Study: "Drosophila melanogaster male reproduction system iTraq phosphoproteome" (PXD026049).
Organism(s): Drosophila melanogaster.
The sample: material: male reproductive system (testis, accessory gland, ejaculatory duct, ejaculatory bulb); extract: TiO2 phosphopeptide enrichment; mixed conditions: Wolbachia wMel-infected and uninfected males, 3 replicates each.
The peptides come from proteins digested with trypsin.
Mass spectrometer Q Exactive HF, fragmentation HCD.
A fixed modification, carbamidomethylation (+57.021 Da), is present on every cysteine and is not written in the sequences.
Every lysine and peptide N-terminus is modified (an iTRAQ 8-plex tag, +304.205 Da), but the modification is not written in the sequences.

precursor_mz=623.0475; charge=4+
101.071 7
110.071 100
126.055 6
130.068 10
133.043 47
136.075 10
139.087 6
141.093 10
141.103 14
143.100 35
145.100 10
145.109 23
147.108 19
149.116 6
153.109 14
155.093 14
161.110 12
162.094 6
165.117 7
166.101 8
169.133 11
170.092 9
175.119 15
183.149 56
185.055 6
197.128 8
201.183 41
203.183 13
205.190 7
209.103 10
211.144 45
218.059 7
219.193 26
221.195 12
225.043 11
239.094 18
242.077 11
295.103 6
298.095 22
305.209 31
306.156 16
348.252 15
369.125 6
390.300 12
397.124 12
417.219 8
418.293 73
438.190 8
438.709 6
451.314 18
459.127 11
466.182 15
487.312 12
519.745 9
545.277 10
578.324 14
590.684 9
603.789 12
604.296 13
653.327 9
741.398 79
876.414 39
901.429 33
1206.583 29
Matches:
* LCGGS[Phospho]DPIVPAHCPVQNQR (0.99)
Modifications: phosphorylation on S5
Precursor mass error: -2.0 ppm
Share of listed intensity explained: 45%
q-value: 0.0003
Measured neutral mass: 2488.161 Da
Fragment annotation: 110.071 [immonium H] | 741.398 [y6] | 418.293 [b1] | 133.043 [immonium C(cam)] | 876.414 [b6-H3PO4] | 901.429 [y7] | 1206.583 [y10] | 306.156 [int. PAH] | 466.182 [int. PAHC] | 175.119 [y1] | 578.324 [b2] | 604.296 [y10^2+ isotope] | 603.789 [y10^2+] | 390.300 [a1] | 545.277 [y4] | 519.745 [y8^2+] | 653.327 [y11^2+] | 417.219 [y3] | 101.071 [immonium Q]